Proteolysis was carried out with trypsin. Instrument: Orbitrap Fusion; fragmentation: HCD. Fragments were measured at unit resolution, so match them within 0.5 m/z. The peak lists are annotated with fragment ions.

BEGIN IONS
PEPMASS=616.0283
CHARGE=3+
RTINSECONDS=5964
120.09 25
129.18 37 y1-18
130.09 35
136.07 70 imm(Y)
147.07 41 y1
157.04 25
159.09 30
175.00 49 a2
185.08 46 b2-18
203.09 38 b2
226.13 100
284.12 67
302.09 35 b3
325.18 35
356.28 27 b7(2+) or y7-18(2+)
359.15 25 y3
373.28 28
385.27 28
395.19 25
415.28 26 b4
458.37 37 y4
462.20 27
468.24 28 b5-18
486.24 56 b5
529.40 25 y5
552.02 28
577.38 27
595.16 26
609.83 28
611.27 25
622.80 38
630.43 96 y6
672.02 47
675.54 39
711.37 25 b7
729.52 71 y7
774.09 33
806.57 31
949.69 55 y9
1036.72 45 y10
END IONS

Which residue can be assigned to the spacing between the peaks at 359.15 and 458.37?
Gap of 99.22 observed, consistent with residue mass 99.07 for valine (V).

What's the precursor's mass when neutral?
First m/z − 1.00728, then × 3: 1845.063 Da.

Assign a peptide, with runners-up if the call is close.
{"TTVIAPQVSGYVTAVLVK": "99%"}

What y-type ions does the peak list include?
y1, y3, y4, y5, y6, y7, y9 and y10.

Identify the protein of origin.
HlyD family secretion protein (HKX05_00065, A0A7Y7QWK0, Sphingomonas sanguinis), residues 89 to 106; it is shared, with other genes numbering 3.